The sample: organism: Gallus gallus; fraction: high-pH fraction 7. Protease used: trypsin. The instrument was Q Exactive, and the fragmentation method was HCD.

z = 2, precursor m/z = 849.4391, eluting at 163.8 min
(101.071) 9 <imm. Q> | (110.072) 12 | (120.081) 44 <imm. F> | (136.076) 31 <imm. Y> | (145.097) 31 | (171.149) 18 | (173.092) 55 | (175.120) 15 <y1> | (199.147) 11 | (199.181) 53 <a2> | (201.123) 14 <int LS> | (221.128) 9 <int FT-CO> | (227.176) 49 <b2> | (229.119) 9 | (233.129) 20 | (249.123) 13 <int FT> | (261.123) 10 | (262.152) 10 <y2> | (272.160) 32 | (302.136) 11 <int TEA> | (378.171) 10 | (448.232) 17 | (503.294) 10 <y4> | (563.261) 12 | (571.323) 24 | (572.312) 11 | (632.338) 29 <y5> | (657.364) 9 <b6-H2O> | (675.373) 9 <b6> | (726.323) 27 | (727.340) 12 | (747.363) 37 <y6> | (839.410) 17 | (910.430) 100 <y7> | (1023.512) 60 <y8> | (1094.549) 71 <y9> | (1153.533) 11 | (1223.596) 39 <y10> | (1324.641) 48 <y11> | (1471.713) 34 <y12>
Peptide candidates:
* LLFTEALYDEQLSR | confident
Modified residues: none
Formula: C77H120N18O25
Calculated monoisotopic mass: 1696.8672 Da
Mass error: -2.1 ppm
Share of listed intensity explained: 68%
Cleavages seen: 11 of 13
Protein: Protein-lysine N-trimethyltransferase SMYD5 (SMYD5, Q5ZIZ2)
Protein positions: 228-241
Protein's organism: Gallus gallus
Residues the ladder does not order: Q11-L12